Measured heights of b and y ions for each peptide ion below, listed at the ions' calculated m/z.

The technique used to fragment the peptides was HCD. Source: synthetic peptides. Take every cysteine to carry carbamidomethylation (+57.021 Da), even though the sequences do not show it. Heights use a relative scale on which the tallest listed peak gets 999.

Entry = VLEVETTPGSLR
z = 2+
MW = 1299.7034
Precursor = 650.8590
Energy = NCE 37
|MZ|height|assignment|
|-----|-----|-----|
|175.119|197|y1|
|213.160|999|b2|
|288.203|36|y2|
|315.682|8|y6(2+)|
|342.202|505|b3|
|375.235|22|y3|
|432.257|47|y4|
|441.271|40|b4|
|529.309|916|y5|
|570.313|15|b5|
|630.357|274|y6|
|731.405|810|y7|
|860.447|976|y8|
|959.516|665|y9|
|1088.558|614|y10|
|1201.642|44|y11|

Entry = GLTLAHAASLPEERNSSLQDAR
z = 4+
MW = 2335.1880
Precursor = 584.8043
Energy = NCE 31
|MZ|height|assignment|
|-----|-----|-----|
|171.113|143|b2|
|175.119|152|y1|
|245.124|16|y4(2+)|
|246.156|199|y2|
|272.160|35|b3|
|361.183|35|y3|
|411.727|27|b9(2+)|
|467.895|324|y12(3+)|
|489.242|80|y4|
|523.771|34|y9(2+)|
|588.292|207|y10(2+)|
|593.341|25|b6|
|602.326|31|y5|
|627.645|184|y17(3+)|
|651.324|106|y18(3+)|
|652.813|130|y11(2+)|
|664.378|46|b7|
|689.019|52|y19(3+)|
|689.358|134|y6|
|701.339|999|y12(2+)|
|722.701|530|y20(3+)|
|735.415|52|b8|
|757.882|54|y13(2+)|
|801.398|140|y14(2+)|
|822.447|181|b9|
|824.426|33|b16(2+)|
|836.916|169|y15(2+)|
|872.435|215|y16(2+)|
|935.531|52|b10|
|940.964|35|y17(2+)|
|976.483|43|y18(2+)|

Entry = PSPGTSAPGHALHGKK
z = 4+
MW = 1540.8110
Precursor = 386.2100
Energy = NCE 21
|MZ|height|assignment|
|-----|-----|-----|
|147.113|21|y1|
|185.092|72|b2|
|315.519|477|y9(3+)|
|332.229|19|y3|
|339.166|24|b4|
|339.198|20|y10(3+)|
|395.738|46|y7(2+)|
|424.248|90|y8(2+)|
|440.214|25|b5|
|453.249|252|y14(3+)|
|469.288|23|y4|
|472.775|999|y9(2+)|
|482.260|49|y15(3+)|
|508.293|71|y10(2+)|
|527.246|130|b6|
|551.809|65|y11(2+)|
|598.283|35|b7|
|602.333|15|y12(2+)|
|630.844|50|y13(2+)|
|653.409|31|y6|

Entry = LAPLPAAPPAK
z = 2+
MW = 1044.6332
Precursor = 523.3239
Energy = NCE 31
|MZ|height|assignment|
|-----|-----|-----|
|147.113|129|y1|
|185.128|113|b2|
|218.150|26|y2|
|242.150|11|y5(2+)|
|282.181|126|b3|
|326.195|833|y7(2+)|
|382.737|44|y8(2+)|
|395.265|20|b4|
|412.255|247|y4|
|431.263|186|y9(2+)|
|466.782|36|y10(2+)|
|483.293|70|y5|
|554.330|40|y6|
|651.382|999|y7|
|764.466|38|y8|
|861.519|185|y9|

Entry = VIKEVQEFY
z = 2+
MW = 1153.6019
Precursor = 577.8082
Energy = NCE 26
|MZ|height|assignment|
|-----|-----|-----|
|182.081|772|y1|
|213.160|217|b2|
|329.150|509|y2|
|341.255|39|b3|
|349.216|40|b6(2+)|
|413.737|293|b7(2+)|
|458.192|59|y3|
|470.297|86|b4|
|487.271|99|b8(2+)|
|569.366|156|b5|
|586.251|101|y4|
|697.424|204|b6|
|814.362|15|y6|
|826.467|999|b7|
|942.457|660|y7|
|973.535|583|b8|
|1055.541|88|y8|

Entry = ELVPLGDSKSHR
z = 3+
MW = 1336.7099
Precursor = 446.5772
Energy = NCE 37
|MZ|height|assignment|
|-----|-----|-----|
|156.593|14|y2(2+)|
|175.119|391|y1|
|243.134|283|b2|
|264.156|17|y4(2+)|
|307.672|272|y5(2+)|
|312.178|103|y2|
|365.186|44|y6(2+)|
|393.696|287|y7(2+)|
|399.210|418|y3|
|450.238|330|y8(2+)|
|498.765|315|y9(2+)|
|527.305|85|y4|
|548.299|32|y10(2+)|
|614.337|490|y5|
|729.364|128|y6|
|786.385|999|y7|
|899.469|421|y8|
|996.522|29|y9|

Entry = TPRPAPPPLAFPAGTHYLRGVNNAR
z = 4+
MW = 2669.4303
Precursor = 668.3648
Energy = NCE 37
|MZ|height|assignment|
|-----|-----|-----|
|175.119|114|y1|
|199.108|17|b2|
|246.156|19|y2|
|262.153|50|b5(2+)|
|310.679|545|b6(2+)|
|355.209|27|b3|
|359.206|409|b7(2+)|
|407.732|233|b8(2+)|
|434.234|9|y11(3+)|
|453.241|12|y12(3+)|
|464.274|71|b9(2+)|
|474.242|13|y4|
|476.920|27|y13(3+)|
|499.793|56|b10(2+)|
|509.271|142|y14(3+)|
|523.299|674|b5|
|531.794|27|y9(2+)|
|558.294|19|y15(3+)|
|573.310|15|y5|
|573.327|15|b11(2+)|
|600.323|68|y10(2+)|
|620.352|95|b6|
|630.332|60|y6|
|650.847|28|y11(2+)|
|679.358|153|y12(2+)|
|714.876|275|y13(2+)|
|717.404|12|b7|
|763.403|999|y14(2+)|
|836.937|179|y15(2+)|
|872.456|191|y16(2+)|
|927.541|68|b9|
|928.998|65|y17(2+)|
|977.524|132|y18(2+)|
|998.578|144|b10|
|1026.050|18|y19(2+)|
|1145.647|33|b11|

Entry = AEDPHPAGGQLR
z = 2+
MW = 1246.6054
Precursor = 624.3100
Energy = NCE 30
|MZ|height|assignment|
|-----|-----|-----|
|175.119|27|y1|
|201.087|21|b2|
|316.114|33|b3|
|349.701|32|y7(2+)|
|413.167|22|b4|
|418.230|108|y8(2+)|
|466.757|550|y9(2+)|
|473.283|6|y4|
|524.270|45|y10(2+)|
|530.305|42|y5|
|550.226|132|b5|
|588.791|17|y11(2+)|
|601.342|35|y6|
|698.394|999|y7|
|718.315|5|b7|
|835.453|48|y8|
|932.506|53|y9|
|1047.533|7|y10|
|1073.501|6|b11|

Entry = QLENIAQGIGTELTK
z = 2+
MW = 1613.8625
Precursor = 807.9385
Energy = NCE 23
|MZ|height|assignment|
|-----|-----|-----|
|147.113|80|y1|
|242.150|217|b2|
|248.160|152|y2|
|361.245|102|y3|
|371.193|152|b3|
|473.764|4|y9(2+)|
|485.235|113|b4|
|490.287|79|y4|
|509.282|4|y10(2+)|
|565.824|4|y11(2+)|
|591.335|69|y5|
|598.320|330|b5|
|622.846|36|y12(2+)|
|648.356|653|y6|
|669.357|140|b6|
|687.367|57|y13(2+)|
|743.909|29|y14(2+)|
|761.440|107|y7|
|797.415|154|b7|
|818.462|698|y8|
|854.437|45|b8|
|946.520|385|y9|
|967.521|156|b9|
|1017.557|999|y10|
|1024.542|28|b10|
|1125.590|20|b11|
|1130.642|122|y11|
|1244.684|167|y12|
|1254.632|18|b12|
|1367.717|29|b13|
|1373.727|178|y13|
|1468.764|18|b14|
|1486.811|6|y14|

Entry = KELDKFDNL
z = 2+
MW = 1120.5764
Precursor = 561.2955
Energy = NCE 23
|MZ|height|assignment|
|-----|-----|-----|
|132.102|85|y1|
|246.145|411|y2|
|258.145|160|b2|
|361.172|82|y3|
|371.229|246|b3|
|438.727|246|b7(2+)|
|486.256|346|b4|
|495.748|551|b8(2+)|
|508.240|130|y4|
|614.351|226|b5|
|636.335|247|y5|
|751.362|248|y6|
|761.419|128|b6|
|864.446|817|y7|
|876.446|452|b7|
|990.489|45|b8|
|993.489|999|y8|

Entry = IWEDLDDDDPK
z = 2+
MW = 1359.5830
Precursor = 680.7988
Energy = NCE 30
|MZ|height|assignment|
|-----|-----|-----|
|147.113|91|y1|
|244.166|907|y2|
|300.171|549|b2|
|359.193|58|y3|
|429.213|55|b3|
|474.219|88|y4|
|544.240|87|b4|
|589.246|112|y5|
|624.257|59|y10(2+)|
|657.324|32|b5|
|704.273|174|y6|
|772.351|9|b6|
|817.357|182|y7|
|932.384|428|y8|
|1061.427|999|y9|
|1117.432|33|b9|
|1247.506|196|y10|

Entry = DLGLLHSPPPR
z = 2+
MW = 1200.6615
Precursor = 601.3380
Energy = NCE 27
|MZ|height|assignment|
|-----|-----|-----|
|175.119|59|y1|
|229.118|112|b2|
|272.172|28|y2|
|286.140|465|b3|
|345.688|322|y6(2+)|
|369.224|126|y3|
|399.224|486|b4|
|402.230|187|y7(2+)|
|458.772|68|y8(2+)|
|466.277|988|y4|
|487.283|448|y9(2+)|
|512.308|165|b5|
|543.825|478|y10(2+)|
|553.309|999|y5|
|649.367|351|b6|
|690.368|855|y6|
|736.399|451|b7|
|803.452|502|y7|
|916.536|27|y8|
|973.558|169|y9|